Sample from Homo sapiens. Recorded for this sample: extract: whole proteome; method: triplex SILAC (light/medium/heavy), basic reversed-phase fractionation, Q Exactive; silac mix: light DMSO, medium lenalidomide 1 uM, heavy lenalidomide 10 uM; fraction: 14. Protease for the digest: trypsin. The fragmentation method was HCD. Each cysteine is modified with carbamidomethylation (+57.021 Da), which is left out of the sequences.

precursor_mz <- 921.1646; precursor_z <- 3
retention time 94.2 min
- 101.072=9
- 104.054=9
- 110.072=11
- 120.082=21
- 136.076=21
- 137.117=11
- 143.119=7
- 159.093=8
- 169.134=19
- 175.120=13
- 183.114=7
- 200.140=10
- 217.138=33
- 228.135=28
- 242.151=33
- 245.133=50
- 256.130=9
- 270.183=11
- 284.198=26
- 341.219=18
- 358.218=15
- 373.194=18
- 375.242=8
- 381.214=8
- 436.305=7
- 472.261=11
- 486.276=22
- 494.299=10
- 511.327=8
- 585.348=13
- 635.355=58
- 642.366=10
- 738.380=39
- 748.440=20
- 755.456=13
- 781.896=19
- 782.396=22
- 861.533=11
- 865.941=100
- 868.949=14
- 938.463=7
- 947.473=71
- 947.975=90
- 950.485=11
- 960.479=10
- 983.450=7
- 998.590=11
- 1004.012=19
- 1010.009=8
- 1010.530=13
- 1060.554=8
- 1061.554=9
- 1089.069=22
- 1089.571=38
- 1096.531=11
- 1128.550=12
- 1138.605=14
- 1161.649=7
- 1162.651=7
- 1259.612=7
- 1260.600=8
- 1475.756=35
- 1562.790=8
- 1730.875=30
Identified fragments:
- 175.120: y1
- 375.242: y3
- 635.355: y5
- 748.440: y6
- 861.533: y7
- 998.590: y8
- 1161.649: y9
- 1475.756: y12
- 738.380: y12(2+)
- 1562.790: y13
- 781.896: y13(2+)
- 1730.875: y15
- 865.941: y15(2+)
- 947.473: y16(2+)
- 1004.012: y17(2+)
- 1060.554: y18(2+)
- 1089.069: y19(2+)
- 1138.605: y20(2+)
- 245.133: b2
- 358.218: b3
- 486.276: b4
- 585.348: b5
- 642.366: b6
- 755.456: b7
- 938.463: y16-H2O(2+)
- 217.138: a2
- 200.140: int QV-CO
- 228.135: int QV
- 242.151: int LQ
- 256.130: int PAS
- 270.183: int VGL
- 284.198: int GLI
- 341.219: int LQV
- 373.194: int MLQ
- 472.261: int MLQV
- 101.072: imm Q
- 104.054: imm M
- 110.072: imm H
- 136.076: imm Y
- 782.396: y13(2+) iso1
- 947.975: y16(2+) iso1
- 1089.571: y19(2+) iso1
- 1162.651: y9 iso1
Putative peptide: LMLQVGLIYPASPGCYHLLPYTVR [0.99]
Mods: only the fixed ones
Error: +8.1 ppm
Explained intensity: 83%
Protein match: Probable proline--tRNA ligase, mitochondrial (PARS2, Q7L3T8)
Protein's organism: Homo sapiens
Precursor neutral mass: 2760.472 Da
Stretches of unproven order: L1-M2, P10-A11, P13-C15, P20-Y21, T22-V23